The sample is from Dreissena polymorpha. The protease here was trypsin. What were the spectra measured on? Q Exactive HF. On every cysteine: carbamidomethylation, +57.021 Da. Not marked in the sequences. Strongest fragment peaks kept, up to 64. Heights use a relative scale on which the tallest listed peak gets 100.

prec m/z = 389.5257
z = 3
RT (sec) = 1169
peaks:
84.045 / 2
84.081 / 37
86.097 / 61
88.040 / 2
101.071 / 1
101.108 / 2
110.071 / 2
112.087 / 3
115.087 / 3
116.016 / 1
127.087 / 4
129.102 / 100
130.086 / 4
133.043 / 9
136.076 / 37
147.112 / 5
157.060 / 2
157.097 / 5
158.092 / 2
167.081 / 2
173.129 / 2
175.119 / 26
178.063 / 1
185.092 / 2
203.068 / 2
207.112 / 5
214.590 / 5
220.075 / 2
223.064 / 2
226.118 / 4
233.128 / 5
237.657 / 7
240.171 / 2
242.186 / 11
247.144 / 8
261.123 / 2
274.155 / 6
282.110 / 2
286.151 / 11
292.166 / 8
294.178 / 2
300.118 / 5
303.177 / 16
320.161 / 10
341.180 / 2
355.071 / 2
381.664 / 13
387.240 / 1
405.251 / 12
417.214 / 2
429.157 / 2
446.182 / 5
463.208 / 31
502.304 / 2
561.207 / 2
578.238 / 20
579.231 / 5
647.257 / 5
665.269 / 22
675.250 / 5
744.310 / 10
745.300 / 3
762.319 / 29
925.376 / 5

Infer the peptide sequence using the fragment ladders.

The precursor appears at m/z 389.5257 with charge 3+; its neutral mass is 1165.555 Da.

Take water plus a proton (19.018) as the start and read the y series from the C-terminus:
y1 175.119: +156.101 = R
y2 303.177: +128.058 = Q
y3 463.208: +160.031 = C(+57.02)
y4 578.238: +115.030 = D
y5 665.269: +87.031 = S
y6 762.319: +97.050 = P
y7 925.376: +163.057 = Y
What remains between the final y ion and the whole peptide (MH+)? 241.19 = a gap that may be K + L/I (this step gives no order)

The b-ion series, read from the N-terminus, with a start of 1.007 (one proton):
b2 242.186: +241.179 = a gap that may be K + L/I (this step gives no order)
b3 405.251: +163.065 = Y
b4 502.304: +97.053 = P

These steps get as far as <241.179>YPSDCQR, leaving the gaps open.

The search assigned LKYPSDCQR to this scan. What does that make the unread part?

LK accounts for the 241.179 gap (calc. 241.179).
Its calculated mass is 1165.555 Da, and the precursor gives 1165.555.

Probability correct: 0.99
Peak annotations:
84.045	Imm-Q-NH3
84.081	Imm-K-NH3
86.097	Imm-L/I
88.040	Imm-D
101.071	Imm-Q
101.108	Imm-K
112.087	Imm-R-NH3
133.043	Imm-C(cam)
136.076	Imm-Y
157.097	PS-CO internal
158.092	y1-NH3
167.081	PS-H2O internal
175.119	y1
185.092	PS internal
203.068	SD internal
233.128	YP-CO internal
242.186	b2
261.123	YP internal
282.110	PSD-H2O internal
286.151	y2-NH3
292.166	KY internal
300.118	PSD internal
303.177	y2
381.664	y6++
387.240	b3-H2O
405.251	b3
446.182	y3-NH3
463.208	y3
502.304	b4
561.207	y4-NH3
578.238	y4
647.257	y5-H2O
665.269	y5
744.310	y6-H2O
745.300	y6-NH3
762.319	y6
925.376	y7